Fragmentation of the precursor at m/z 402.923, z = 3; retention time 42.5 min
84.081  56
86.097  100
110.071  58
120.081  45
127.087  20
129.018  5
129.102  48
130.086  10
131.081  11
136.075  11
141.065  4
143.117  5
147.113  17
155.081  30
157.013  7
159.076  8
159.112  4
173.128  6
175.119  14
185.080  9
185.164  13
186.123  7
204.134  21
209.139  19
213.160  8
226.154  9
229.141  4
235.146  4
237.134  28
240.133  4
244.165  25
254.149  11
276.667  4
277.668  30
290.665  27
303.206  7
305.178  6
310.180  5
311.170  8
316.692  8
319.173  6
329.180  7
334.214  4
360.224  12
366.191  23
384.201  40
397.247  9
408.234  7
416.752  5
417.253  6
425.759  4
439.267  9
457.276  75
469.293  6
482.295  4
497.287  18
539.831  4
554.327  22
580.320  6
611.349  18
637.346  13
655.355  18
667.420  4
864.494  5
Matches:
#1 KGSLLHLTLPK [secure, 99%]
Modifications: none; Calculated mass: 1205.7496 Da; Intensity explained: 35%; Cleavages seen: 5 of 10; From protein: Ubiquitin carboxyl-terminal hydrolase 19 (USP19, O94966)
Explained peaks:
mz,ion
147.113,y1+
244.165,y2+
539.831,y10++
186.123,b2+
425.759,b8++
482.295,b9++
129.102,y1-H2O+
130.086,y1-NH3+
226.154,y2-H2O+
310.180,b6-NH3++
416.752,b8-H2O++
397.247,p-NH3+++
84.081,Imm-K-NH3
86.097,Imm-L/I
110.071,Imm-H
Another precursor seems to contribute: HVFLTGPPGVGK, 3+, precursor 403.56. Ions: y2+ 204.134, b2+ 237.134, y4+ 360.224, b3+ 384.201, y5+ 457.276, b4+ 497.287, y6+ 554.327, y7+ 611.349, b6+ 655.355

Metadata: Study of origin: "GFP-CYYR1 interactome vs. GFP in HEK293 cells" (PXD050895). Sample: Homo sapiens. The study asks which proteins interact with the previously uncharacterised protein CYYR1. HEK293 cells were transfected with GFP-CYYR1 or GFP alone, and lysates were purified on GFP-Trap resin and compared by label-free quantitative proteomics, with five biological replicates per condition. Digested with trypsin. The measurements used Q Exactive HF-X as the mass spectrometer and HCD for fragmentation.